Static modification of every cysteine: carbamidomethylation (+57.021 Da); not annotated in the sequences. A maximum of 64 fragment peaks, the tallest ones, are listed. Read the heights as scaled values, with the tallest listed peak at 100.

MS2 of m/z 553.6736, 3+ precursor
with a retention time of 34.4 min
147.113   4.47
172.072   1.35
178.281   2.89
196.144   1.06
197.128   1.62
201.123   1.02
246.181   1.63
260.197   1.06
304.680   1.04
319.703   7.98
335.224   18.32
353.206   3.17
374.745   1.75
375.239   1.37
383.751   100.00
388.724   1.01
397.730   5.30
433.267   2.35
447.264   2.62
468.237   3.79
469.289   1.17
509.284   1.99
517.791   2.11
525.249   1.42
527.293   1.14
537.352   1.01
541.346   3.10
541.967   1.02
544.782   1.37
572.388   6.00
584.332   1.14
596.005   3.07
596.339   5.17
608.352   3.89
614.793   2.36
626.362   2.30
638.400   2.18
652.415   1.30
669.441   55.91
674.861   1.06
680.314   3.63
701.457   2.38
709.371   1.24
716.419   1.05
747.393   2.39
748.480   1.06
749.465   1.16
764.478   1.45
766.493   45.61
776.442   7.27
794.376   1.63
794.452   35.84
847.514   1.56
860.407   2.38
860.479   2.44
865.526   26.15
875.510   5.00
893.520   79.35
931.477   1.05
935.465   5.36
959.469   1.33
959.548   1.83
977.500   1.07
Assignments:
y1 147.113
y2 260.197
y5 572.388
y6 669.441
y6(2+) 335.224
y7 766.493
y7(2+) 383.751
y13(2+) 701.457
b4 527.293
b5 626.362
b7 794.452
b7(2+) 397.730
b8 893.520
b8(2+) 447.264
y6-17 652.415
y7-17 749.465
y7-17(2+) 375.239
b4-18 509.284
b5-18 608.352
b5-18(2+) 304.680
b6-18(2+) 353.206
b7-18 776.442
b7-18(2+) 388.724
b8-18 875.510
a8 865.526
int. VP 197.128
ID: EQLRVPAVPPGVRIK
Posterior probability: 0.99
Modified residues: none
Theoretical neutral mass: 1657.9992 Da
Bonds covered: 9 of 14
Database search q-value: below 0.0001
Protein: DNA-directed RNA polymerase III subunit RPC5 (POLR3E, Q9NVU0)
Order not shown by the fragments: E1-Q2, L3-R4, P6-A7, G11-R13
Apparently also in the isolation window: RLWQYLVK/2 at m/z 553.33, with y2 246.181, b4 584.332, b5 747.393, b6 860.479, b7 959.548

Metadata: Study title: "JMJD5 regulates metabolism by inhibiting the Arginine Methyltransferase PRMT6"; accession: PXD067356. The study's record names Homo sapiens and Mus musculus. Experimental condition: genotype: JMJD5 catalytically dead mutant. Peptides were generated by digestion with trypsin. Fragmentation: HCD; instrument: Orbitrap Fusion Lumos.